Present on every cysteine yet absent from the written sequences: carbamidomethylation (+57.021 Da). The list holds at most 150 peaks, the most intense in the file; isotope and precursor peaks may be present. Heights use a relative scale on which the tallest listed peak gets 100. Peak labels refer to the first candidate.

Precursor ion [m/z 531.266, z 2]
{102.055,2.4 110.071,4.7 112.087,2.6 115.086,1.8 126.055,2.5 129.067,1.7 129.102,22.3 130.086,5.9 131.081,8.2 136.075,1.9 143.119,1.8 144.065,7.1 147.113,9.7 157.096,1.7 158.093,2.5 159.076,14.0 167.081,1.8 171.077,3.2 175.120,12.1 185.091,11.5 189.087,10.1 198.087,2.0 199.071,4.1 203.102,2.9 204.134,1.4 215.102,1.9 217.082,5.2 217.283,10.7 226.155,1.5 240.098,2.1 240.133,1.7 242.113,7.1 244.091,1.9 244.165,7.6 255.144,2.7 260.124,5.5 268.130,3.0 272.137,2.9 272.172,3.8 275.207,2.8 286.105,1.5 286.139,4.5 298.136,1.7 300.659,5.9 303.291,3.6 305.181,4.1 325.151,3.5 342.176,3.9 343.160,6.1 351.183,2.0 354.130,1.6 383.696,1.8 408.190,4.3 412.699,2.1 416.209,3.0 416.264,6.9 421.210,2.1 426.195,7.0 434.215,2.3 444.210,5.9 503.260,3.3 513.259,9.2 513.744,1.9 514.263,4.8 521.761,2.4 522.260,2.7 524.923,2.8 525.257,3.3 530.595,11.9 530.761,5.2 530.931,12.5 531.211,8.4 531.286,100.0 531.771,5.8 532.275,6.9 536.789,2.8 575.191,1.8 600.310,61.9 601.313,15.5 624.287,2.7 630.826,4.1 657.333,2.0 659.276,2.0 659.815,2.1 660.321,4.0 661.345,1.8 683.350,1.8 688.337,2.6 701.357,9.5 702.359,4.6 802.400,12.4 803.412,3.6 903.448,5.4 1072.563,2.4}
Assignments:
y1 +R: 175.120
y2 +P: 272.172
y5 +SGS: 503.260
y6 +P: 600.310
y6^2: 300.659
y7 +T: 701.357
y7^2: 351.183
y8 +T: 802.400
y9 +T: 903.448
b2 +SA: 159.076
b3 +T: 260.124
y1-NH3: 158.093
y2-NH3: 255.144
y3-NH3: 342.176
y7-H2O: 683.350
b3-H2O: 242.113
b4-H2O: 343.160
b5-H2O: 444.210
a2: 131.081
prec-H2O^2: 522.260
internal PS-CO: 157.096
internal PS-H2O: 167.081
internal PS: 185.091
internal TT: 203.102
internal TPS-H2O: 268.130
internal TPS: 286.139
internal PSGSP: 426.195
immonium R-NH3: 112.087
y6+i: 601.313
y7+i: 702.359
Top candidate: SATTTPSGSPR
How sure: 99%
Calculated monoisotopic mass: 1060.5149 Da
Bonds covered: 7 of 10
Neutral mass: 1060.517 Da

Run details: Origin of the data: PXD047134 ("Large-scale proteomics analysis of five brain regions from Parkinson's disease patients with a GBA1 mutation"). Species sampled: Homo sapiens. Conditions of this sample: material: brain tissue; clinical group: idiopathic Parkinson's disease. Enzymatic digestion was performed using trypsin. Fragment spectra were generated by HCD and measured on Q Exactive HF.